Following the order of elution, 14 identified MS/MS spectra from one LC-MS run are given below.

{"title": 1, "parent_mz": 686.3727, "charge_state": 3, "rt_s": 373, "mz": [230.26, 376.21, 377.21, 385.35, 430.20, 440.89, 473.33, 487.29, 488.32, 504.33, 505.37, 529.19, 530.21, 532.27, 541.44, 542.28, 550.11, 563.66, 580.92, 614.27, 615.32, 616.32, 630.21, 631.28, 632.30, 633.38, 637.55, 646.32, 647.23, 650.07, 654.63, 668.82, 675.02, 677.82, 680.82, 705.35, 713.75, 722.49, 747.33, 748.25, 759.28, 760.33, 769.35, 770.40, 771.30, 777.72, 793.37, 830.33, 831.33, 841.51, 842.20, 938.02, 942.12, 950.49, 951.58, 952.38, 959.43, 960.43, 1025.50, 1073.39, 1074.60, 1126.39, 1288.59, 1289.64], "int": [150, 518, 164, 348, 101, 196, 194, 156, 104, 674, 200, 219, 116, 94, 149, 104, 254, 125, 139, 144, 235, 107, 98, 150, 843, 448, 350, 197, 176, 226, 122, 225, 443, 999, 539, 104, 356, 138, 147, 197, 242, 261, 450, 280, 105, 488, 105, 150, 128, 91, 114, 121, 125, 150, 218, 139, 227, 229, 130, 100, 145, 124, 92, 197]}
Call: [TMT6plex]-SLVTEAENSQHQQK[TMT6plex]
How sure: 0.99
Formula: C81[13C]8H147N23[15N]2O30
Fragment assignments:
376.21 y1
377.21 y1 isotope
385.35 y4++
430.20 b2
504.33 y2
505.37 y2 isotope
529.19 b3
580.92 b9++ or y13+++
614.27 y8++ or y3-H2O
615.32 y3-NH3
616.32 y3-NH3 isotope
630.21 b4
632.30 y3
633.38 y3 isotope
650.07 y9++
713.75 b11++
759.28 b5
769.35 y4
770.40 y4 isotope
777.72 b12++
830.33 b6
841.51 b13++
959.43 b7
1288.59 b10

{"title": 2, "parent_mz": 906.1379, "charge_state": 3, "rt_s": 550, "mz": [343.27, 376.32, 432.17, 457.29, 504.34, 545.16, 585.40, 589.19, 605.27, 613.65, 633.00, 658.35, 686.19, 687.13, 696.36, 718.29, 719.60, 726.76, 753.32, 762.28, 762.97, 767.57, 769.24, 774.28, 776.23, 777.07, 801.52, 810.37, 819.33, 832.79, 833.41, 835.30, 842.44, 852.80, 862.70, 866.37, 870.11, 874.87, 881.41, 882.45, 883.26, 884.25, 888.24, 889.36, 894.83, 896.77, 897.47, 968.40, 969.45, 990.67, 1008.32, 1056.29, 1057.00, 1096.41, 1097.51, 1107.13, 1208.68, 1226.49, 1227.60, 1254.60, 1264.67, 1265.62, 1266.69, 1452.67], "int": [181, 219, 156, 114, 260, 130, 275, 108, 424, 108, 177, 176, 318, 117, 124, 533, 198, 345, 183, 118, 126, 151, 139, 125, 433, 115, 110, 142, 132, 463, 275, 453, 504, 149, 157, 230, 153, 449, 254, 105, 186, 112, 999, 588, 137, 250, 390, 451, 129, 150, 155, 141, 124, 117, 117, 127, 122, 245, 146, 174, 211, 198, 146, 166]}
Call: [TMT6plex]-SPHQESLSENNPAQSYLTQK[TMT6plex]
How sure: 0.90
Formula: C111[13C]8H188N30[15N]2O40
Fragment assignments:
376.32 y1
504.34 y2
605.27 y3
633.00 y9++
718.29 y4
726.76 b11++
874.87 b14++
881.41 y5
882.45 y5 isotope
968.40 y6
969.45 y6 isotope
1008.32 b7
1056.29 b17++
1096.41 y7
1107.13 b18++
1264.67 y9
1265.62 y9 isotope
1452.67 b11

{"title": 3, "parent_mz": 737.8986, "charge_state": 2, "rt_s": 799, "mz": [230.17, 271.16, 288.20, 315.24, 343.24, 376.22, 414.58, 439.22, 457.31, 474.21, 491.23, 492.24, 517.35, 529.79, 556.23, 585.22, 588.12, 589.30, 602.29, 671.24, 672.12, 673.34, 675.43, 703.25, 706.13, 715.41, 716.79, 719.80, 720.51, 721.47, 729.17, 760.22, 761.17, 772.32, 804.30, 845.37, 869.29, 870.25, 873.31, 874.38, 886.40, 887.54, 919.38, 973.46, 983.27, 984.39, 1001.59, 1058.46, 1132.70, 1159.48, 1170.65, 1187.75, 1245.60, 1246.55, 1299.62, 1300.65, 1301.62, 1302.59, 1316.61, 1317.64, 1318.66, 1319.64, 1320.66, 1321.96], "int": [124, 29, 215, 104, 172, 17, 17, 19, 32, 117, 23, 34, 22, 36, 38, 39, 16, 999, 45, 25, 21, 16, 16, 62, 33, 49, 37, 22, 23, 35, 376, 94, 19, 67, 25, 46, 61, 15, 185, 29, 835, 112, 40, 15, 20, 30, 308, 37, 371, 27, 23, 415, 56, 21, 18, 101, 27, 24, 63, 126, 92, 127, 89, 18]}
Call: [TMT6plex]-IMDNGIQGELR
How sure: 0.99
Formula: C59[13C]4H108N17[15N]O20S
Fragment assignments:
271.16 y2-NH3
288.20 y2
315.24 a1
343.24 b1
474.21 y4 or b2
585.22 y5-NH3
589.30 b3
602.29 y5
703.25 b4
715.41 y6
729.17 parent-H2O++
760.22 b5
761.17 b5 isotope
772.32 y7
845.37 a6
869.29 y8-NH3
870.25 y8-NH3 isotope
873.31 b6
874.38 b6 isotope
886.40 y8
887.54 y8 isotope
1001.59 y9 or b7
1058.46 b8
1132.70 y10
1159.48 a9
1170.65 b9-NH3
1187.75 b9
1300.65 b10
1301.62 b10 isotope

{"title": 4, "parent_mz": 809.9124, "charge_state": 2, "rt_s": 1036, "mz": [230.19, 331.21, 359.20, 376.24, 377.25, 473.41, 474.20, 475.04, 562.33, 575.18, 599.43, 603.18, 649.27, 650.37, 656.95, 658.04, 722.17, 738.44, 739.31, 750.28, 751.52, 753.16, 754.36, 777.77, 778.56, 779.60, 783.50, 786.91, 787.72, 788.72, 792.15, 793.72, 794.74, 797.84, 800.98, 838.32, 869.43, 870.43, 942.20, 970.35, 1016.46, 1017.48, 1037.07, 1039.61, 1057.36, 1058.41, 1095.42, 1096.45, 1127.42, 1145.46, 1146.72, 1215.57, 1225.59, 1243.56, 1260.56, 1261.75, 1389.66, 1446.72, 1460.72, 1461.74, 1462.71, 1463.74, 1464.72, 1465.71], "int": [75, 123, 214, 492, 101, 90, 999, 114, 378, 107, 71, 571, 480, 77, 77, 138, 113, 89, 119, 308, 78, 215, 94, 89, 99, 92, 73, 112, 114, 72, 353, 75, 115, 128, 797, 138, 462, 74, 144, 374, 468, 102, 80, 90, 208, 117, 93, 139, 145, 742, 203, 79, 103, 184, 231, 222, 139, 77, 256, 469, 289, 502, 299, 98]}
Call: [TMT6plex]-EDEFGYSWK[TMT6plex]
How sure: 0.99
Formula: C70[13C]8H109N13[15N]2O22
Fragment assignments:
331.21 a1
359.20 b1
376.24 y1
377.25 y1 isotope
474.20 b2
475.04 b2 isotope
562.33 y2
575.18 a3
603.18 b3
649.27 y3
650.37 y3 isotope
750.28 b4
800.98 parent-H2O++
869.43 y5
870.43 y5 isotope
970.35 b6
1016.46 y6
1017.48 y6 isotope
1057.36 b7
1058.41 b7 isotope
1127.42 y7-H2O
1145.46 y7
1215.57 a8
1243.56 b8 or y8-NH3
1260.56 y8
1261.75 y8 isotope

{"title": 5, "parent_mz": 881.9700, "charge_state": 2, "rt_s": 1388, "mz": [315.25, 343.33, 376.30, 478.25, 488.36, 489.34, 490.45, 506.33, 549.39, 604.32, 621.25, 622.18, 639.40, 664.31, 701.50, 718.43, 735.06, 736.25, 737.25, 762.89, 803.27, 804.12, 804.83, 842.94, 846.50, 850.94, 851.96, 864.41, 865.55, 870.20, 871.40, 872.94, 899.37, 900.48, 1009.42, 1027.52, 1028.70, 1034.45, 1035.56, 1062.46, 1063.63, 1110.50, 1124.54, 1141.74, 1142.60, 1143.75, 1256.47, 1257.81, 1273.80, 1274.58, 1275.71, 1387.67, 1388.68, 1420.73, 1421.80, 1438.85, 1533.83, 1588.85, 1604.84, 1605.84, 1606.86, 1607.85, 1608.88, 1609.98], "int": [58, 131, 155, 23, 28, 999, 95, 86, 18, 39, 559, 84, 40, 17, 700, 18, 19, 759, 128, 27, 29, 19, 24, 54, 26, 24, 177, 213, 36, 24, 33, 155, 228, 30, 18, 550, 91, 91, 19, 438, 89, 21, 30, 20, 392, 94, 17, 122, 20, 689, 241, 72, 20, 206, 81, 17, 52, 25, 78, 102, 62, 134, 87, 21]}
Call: [TMT6plex]-IYDDYYPDLK[TMT6plex]
How sure: 0.99
Formula: C78[13C]8H125N13[15N]2O24
Fragment assignments:
315.25 a1
343.33 b1
376.30 y1
478.25 a2
488.36 b2-H2O
489.34 y2
490.45 y2 isotope
506.33 b2
604.32 y3
621.25 b3
622.18 b3 isotope
701.50 y4
718.43 b4-H2O
736.25 b4
737.25 b4 isotope
846.50 y5-H2O
864.41 y5
865.55 y5 isotope
871.40 a5
872.94 parent-H2O++
899.37 b5
900.48 b5 isotope
1027.52 y6
1028.70 y6 isotope
1034.45 a6
1062.46 b6
1063.63 b6 isotope
1124.54 y7-H2O
1142.60 y7
1143.75 y7 isotope
1256.47 b8-H2O
1257.81 y8
1274.58 b8
1275.71 b8 isotope
1387.67 b9
1388.68 b9 isotope
1420.73 y9
1421.80 y9 isotope

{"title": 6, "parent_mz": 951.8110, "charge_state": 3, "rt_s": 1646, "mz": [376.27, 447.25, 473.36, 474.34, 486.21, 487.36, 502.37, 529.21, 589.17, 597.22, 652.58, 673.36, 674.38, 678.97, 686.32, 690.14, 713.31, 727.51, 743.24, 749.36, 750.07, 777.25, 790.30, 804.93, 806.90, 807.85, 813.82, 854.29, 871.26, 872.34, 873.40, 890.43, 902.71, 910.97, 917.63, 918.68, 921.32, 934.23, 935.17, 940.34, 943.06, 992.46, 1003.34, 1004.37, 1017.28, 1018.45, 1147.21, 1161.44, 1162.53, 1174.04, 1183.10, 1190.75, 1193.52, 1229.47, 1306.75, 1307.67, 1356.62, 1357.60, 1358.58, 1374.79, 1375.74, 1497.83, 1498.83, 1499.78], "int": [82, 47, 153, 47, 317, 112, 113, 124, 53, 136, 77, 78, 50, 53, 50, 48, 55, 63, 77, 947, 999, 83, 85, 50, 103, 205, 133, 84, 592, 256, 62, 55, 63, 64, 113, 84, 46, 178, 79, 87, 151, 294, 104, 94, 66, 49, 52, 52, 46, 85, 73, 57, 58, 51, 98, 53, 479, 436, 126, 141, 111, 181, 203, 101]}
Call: [TMT6plex]-DEDPNAPPYQPPPPFTAPMEGK[TMT6plex]
How sure: 0.90
Formula: C124[13C]8H195N27[15N]2O39S
Fragment assignments:
376.27 y1
589.17 b3
652.58 y10++
686.32 b4
727.51 b11++
749.36 y12++
790.30 y5
813.82 y13++
854.29 b6-NH3
871.26 b6
872.34 b6 isotope
992.46 y16++
1190.75 y20++
1356.62 b10
1357.60 b10 isotope
1497.83 y12
1498.83 y12 isotope

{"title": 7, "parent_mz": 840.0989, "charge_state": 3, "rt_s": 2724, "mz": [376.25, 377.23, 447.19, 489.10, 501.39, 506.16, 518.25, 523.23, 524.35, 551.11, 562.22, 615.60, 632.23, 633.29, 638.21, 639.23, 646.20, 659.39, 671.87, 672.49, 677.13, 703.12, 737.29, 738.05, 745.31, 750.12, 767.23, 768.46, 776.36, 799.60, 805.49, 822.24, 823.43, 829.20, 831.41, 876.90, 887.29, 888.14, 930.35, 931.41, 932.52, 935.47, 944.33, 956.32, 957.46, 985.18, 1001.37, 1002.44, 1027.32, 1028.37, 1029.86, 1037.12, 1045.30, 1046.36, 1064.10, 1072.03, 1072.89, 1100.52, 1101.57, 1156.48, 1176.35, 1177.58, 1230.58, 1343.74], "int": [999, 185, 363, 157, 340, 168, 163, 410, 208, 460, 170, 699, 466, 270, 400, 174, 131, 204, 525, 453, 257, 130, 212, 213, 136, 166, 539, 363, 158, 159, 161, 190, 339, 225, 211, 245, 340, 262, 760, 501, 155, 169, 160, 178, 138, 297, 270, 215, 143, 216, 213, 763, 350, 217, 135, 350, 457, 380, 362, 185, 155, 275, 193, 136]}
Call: [TMT6plex]-SLSQEGVAVEIMDYEDFK[TMT6plex]
How sure: 0.99
Formula: C106[13C]8H178N22[15N]2O37S
Fragment assignments:
376.25 y1
377.23 y1 isotope
489.10 a3
506.16 y2-NH3
523.23 y2
551.11 b9++
615.60 b10++
638.21 y3
639.23 y3 isotope
671.87 b11++
737.29 b12++
767.23 y4
831.41 b6
930.35 y5 or b7
1001.37 y15++ or b8
1027.32 y6-H2O
1028.37 y6-NH3
1045.30 y6
1046.36 y6 isotope
1072.03 b17++
1100.52 b9
1176.35 y7

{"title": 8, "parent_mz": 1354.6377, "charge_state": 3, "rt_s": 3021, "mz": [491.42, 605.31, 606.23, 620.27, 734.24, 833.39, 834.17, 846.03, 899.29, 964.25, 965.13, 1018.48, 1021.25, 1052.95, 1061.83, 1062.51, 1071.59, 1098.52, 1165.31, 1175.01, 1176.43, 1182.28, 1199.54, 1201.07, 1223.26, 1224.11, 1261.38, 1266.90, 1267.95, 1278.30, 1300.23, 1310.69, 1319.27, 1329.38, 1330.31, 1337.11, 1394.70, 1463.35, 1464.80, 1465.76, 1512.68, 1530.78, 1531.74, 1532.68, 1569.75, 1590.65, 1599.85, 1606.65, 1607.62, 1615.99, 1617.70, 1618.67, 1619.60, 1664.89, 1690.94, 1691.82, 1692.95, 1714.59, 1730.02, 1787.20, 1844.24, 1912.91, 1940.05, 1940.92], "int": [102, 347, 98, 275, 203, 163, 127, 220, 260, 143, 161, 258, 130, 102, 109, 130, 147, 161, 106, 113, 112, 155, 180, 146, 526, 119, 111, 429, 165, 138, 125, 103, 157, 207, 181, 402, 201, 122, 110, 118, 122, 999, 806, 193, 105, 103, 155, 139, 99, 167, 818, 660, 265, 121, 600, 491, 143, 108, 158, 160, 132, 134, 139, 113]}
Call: [TMT6plex]-IFDEVMGC[Carbamidomethyl]FSDSPPQSPTFPEAGHTSLYDEDK[TMT6plex]
How sure: 0.99
Formula: C174[13C]8H267N39[15N]2O60S2
Fragment assignments:
605.31 b3
606.23 b3 isotope
620.27 y3
734.24 b4
833.39 b5
846.03 y13++
1018.48 y16++
1062.51 b17++ or y17++
1098.52 y7
1175.01 y19++
1199.54 y8
1223.26 y20++
1266.90 y21++
1464.80 y11
1465.76 y11 isotope
1530.78 b11
1531.74 b11 isotope
1617.70 b12
1618.67 b12 isotope
1664.89 y28++
1690.94 y13
1691.82 y13 isotope
1714.59 b13
1787.20 y30++
1844.24 b31++

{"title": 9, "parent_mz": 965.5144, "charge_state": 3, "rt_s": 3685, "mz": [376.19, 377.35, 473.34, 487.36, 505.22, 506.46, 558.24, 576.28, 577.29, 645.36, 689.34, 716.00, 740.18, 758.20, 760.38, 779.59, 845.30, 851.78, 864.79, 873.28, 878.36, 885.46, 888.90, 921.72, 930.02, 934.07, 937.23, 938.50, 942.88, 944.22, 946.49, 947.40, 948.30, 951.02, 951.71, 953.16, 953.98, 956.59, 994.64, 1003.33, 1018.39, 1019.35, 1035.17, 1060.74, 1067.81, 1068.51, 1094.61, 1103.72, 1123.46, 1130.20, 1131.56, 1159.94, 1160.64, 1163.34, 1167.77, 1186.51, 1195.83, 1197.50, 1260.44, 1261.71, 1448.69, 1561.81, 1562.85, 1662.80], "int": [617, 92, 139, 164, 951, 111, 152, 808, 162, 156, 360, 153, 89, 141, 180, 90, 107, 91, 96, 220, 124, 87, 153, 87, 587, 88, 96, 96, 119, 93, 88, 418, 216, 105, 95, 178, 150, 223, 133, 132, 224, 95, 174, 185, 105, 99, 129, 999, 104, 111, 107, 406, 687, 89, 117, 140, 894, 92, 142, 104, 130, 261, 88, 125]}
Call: [TMT6plex]-SLQADTTNTDTALTTLEEALAEK[TMT6plex]
How sure: 0.99
Formula: C117[13C]8H210N28[15N]2O47
Fragment assignments:
376.19 y1
377.35 y1 isotope
505.22 y2
558.24 b3
576.28 y3
577.29 y3 isotope
689.34 y4
716.00 b12-H2O++
760.38 y5
845.30 b6
930.02 b16-H2O++
946.49 b7
994.64 b17-H2O++
1003.33 b17++
1018.39 y7
1019.35 y7 isotope
1094.61 b19-H2O++
1103.72 b19++
1131.56 y8
1159.94 b20++
1186.51 b21-H2O++
1195.83 b21++
1448.69 b12
1561.81 b13
1562.85 b13 isotope
1662.80 b14

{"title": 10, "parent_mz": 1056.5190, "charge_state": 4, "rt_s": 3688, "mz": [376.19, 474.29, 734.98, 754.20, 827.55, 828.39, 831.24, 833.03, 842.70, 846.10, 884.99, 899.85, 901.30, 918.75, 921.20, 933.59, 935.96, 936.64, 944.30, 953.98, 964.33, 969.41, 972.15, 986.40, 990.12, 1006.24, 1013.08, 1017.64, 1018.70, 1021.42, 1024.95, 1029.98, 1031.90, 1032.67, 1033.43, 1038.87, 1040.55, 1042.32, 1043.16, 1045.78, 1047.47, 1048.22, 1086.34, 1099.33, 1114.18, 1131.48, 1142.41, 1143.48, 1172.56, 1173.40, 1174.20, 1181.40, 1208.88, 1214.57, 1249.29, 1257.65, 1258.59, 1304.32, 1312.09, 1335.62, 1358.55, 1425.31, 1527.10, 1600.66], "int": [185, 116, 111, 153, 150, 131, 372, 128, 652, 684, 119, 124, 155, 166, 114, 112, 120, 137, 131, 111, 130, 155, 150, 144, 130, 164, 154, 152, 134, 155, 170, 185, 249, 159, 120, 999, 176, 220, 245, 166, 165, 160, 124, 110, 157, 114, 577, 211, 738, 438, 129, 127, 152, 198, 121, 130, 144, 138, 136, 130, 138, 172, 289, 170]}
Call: [TMT6plex]-VM[Oxidation]YDFAAEPGNNELTVNEGEIITITNPDVGGGWLEGR
How sure: 0.90
Formula: C182[13C]4H285N46[15N]O63S
Fragment assignments:
474.29 y4
754.20 b4
831.24 y8
842.70 y16++ or b13++
901.30 b5
944.30 a6
964.33 y18++
972.15 b6
1114.18 y21++
1142.41 y11
1143.48 y11 isotope
1172.56 b8
1173.40 b8 isotope

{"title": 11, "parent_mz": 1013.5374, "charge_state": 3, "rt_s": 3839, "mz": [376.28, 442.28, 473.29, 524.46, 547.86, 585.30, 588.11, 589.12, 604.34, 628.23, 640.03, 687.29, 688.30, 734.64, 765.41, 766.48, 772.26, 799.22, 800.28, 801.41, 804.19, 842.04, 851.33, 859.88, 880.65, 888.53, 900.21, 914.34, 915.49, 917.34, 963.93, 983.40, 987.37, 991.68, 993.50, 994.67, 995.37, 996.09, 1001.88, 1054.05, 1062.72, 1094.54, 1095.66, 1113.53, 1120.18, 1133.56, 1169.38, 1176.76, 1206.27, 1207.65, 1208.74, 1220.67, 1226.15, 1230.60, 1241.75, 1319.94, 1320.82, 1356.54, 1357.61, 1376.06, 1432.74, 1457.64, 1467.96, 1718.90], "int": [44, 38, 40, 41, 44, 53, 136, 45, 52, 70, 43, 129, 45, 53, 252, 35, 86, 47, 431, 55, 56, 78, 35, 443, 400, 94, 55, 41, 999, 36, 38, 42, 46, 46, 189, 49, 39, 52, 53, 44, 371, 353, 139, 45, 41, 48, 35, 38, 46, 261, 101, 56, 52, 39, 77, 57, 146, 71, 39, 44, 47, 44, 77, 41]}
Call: [TMT6plex]-NEDVIDPTQDTNFLLTIDHNLIIR
How sure: 0.99
Formula: C131[13C]4H217N34[15N]O44
Fragment assignments:
473.29 b2
547.86 y9++
588.11 b3
589.12 b3 isotope
604.34 y10++
628.23 y5
687.29 b4
688.30 b4 isotope
734.64 y12++
765.41 y6
766.48 y6 isotope
772.26 a5
800.28 b5
801.41 b5 isotope
842.04 y14++
859.88 b13++
880.65 y7
915.49 b6
993.50 y8
994.67 y8 isotope
995.37 b7-NH3
1062.72 y18++
1094.54 y9
1095.66 y9 isotope
1113.53 b8
1120.18 y19++
1176.76 y20++
1206.27 b19++
1207.65 y10
1208.74 y10 isotope
1226.15 y21++
1241.75 b9
1320.82 y11
1356.54 b10
1357.61 b10 isotope
1376.06 b22++
1432.74 b23++
1457.64 b11
1467.96 y12
1718.90 b13

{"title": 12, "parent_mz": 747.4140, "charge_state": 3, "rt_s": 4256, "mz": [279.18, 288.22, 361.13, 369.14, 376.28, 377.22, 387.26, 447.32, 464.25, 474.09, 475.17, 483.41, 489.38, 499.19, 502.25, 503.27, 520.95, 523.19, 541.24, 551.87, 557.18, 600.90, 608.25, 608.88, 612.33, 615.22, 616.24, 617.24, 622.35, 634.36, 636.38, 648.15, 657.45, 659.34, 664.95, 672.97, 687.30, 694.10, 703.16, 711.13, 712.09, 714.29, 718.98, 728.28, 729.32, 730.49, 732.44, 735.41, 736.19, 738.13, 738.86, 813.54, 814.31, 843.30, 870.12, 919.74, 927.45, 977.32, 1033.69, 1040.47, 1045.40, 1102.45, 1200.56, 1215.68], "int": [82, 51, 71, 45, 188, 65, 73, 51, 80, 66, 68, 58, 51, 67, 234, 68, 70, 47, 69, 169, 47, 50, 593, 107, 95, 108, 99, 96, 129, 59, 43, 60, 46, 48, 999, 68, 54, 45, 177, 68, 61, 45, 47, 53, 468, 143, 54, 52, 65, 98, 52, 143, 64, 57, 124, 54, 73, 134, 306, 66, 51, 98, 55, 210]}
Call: [TMT6plex]-APTISDLLNDQDLLDVIR
How sure: 0.90
Formula: C95[13C]4H167N24[15N]O33
Fragment assignments:
288.22 y2
387.26 y3
464.25 b7++
499.19 b3
502.25 y4
503.27 y4 isotope
600.90 y10++
612.33 b4
615.22 y5
657.45 y11++
813.54 b13++
870.12 b14++
977.32 b16++
1033.69 b17++
1040.47 b8
1200.56 y10

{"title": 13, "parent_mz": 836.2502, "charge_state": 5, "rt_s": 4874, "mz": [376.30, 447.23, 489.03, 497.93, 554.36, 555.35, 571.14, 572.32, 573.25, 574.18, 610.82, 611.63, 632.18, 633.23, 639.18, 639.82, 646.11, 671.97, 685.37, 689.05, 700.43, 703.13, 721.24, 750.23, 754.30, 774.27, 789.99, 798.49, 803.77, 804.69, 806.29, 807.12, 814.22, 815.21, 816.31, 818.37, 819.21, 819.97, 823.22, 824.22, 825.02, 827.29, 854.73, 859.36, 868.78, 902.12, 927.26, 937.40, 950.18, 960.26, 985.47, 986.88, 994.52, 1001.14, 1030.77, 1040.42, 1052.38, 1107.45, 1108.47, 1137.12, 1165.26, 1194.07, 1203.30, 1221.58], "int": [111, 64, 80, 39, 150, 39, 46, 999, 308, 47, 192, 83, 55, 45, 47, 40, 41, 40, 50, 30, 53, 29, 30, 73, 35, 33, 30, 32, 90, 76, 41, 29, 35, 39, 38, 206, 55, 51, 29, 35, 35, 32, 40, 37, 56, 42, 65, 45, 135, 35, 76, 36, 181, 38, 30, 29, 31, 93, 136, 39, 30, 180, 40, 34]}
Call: [TMT6plex]-YTLNDTGLLGDDVEYAPLTVSVIVQDEGVDAIPVK[TMT6plex]
How sure: 0.90
Formula: C182[13C]8H304N40[15N]2O62
Fragment assignments:
376.30 y1
554.36 y3-H2O or b8++
572.32 y3
573.25 y3 isotope
610.82 b9++
685.37 y4
721.24 b4
803.77 b13++
818.37 b5-H2O
819.21 b5-H2O isotope
937.40 b6
950.18 b15++
994.52 b7
1107.45 b8
1221.58 y21++

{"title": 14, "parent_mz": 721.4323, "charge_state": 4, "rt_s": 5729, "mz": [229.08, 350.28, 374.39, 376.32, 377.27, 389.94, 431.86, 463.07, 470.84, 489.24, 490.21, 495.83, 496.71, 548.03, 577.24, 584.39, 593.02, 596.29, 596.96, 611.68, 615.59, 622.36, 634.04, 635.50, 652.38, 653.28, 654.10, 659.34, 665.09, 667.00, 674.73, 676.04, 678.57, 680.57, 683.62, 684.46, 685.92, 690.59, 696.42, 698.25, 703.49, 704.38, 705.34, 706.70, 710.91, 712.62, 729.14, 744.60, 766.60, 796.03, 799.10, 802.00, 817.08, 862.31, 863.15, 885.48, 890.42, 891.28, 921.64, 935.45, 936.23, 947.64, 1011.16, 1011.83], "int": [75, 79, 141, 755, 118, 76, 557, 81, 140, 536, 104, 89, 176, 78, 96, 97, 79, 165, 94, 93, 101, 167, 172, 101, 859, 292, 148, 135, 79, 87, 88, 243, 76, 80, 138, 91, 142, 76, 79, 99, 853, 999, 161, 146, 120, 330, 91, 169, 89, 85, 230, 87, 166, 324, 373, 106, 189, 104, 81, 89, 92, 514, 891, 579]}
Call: [TMT6plex]-WNVLGLQGALLTHFLQPIYLK[TMT6plex]
How sure: 0.99
Formula: C134[13C]8H222N30[15N]2O31
Fragment assignments:
376.32 y1
377.27 y1 isotope
431.86 y5++
489.24 y2
490.21 y2 isotope
495.83 y6++
652.38 y3
653.28 y3 isotope
817.08 b13++
862.31 y5
890.42 b14++
1011.16 b16++

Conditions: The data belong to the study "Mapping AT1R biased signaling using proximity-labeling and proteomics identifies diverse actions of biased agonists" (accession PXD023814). Species sampled: Homo sapiens. Recorded for this sample: material: cells (streptavidin-enriched proximity-labeled proteins); genotype: doxycycline-inducible AT1R-APEX overexpression; extract: biotin-streptavidin enrichment; method: TMT multiplexed labeling, Orbitrap. The peptides result from digestion with trypsin. Fragmentation = CID. Fragment masses are of low resolution, good to about 0.5 m/z.